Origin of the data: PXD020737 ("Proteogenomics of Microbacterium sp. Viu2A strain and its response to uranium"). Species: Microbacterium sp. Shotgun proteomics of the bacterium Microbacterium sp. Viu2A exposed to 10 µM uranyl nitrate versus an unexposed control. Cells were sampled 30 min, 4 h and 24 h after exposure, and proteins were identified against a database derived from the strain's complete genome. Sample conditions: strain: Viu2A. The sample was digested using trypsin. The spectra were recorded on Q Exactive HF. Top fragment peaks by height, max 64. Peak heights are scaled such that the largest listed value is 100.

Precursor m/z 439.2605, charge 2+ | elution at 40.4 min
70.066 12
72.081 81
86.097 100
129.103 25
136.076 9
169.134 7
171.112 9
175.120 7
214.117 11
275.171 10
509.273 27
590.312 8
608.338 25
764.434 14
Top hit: LGVVAYGAK, firm
Mods: none; Precursor mass error: -0.5 ppm; Matched intensity: 87%; Bond coverage: 5 of 8; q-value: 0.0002
Peaks accounted for:
* 275.171 = y3
* 509.273 = y5
* 608.338 = y6
* 764.434 = y8
* 171.112 = b2
* 129.103 = y1-H2O
* 72.081 = Imm-V
* 86.097 = Imm-L/I
* 136.076 = Imm-Y